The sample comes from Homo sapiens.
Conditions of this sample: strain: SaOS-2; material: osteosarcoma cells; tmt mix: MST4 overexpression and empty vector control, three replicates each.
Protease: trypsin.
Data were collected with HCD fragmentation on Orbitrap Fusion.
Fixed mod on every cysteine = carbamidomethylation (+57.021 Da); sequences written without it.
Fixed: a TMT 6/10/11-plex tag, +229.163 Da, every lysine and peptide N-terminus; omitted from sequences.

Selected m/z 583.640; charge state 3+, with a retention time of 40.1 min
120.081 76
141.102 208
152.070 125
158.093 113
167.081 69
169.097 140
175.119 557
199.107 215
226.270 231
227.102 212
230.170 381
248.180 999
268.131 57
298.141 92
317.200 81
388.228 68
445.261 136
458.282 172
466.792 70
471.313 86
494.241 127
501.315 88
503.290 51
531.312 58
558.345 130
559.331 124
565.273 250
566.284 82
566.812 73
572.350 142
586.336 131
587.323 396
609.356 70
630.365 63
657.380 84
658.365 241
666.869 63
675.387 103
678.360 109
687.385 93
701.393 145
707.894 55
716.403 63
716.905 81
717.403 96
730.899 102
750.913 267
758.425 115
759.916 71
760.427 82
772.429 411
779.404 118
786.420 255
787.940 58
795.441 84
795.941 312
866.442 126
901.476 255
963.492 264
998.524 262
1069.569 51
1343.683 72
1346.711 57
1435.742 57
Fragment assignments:
  175.119 y1 +R
  494.241 y4 +TSM
  565.273 y5 +A
  678.360 y6 +I
  779.404 y7 +T
  866.442 y8 +S
  963.492 y9 +P
  458.282 b2 +LN(deam)
  587.323 b3 +E
  658.365 b4 +A
  786.420 b5 +Q
  158.093 y1-NH3
  559.331 a3
  630.365 a4
  758.425 a5
  230.170 intact tag
Likeliest peptide: LN(deam)EAQPSTIATSMR
Confidence: 0.98
Elemental formula: C70[13C]4H126N19[15N]O26S | Matched intensity: 34% | Observed mass: 1747.898 Da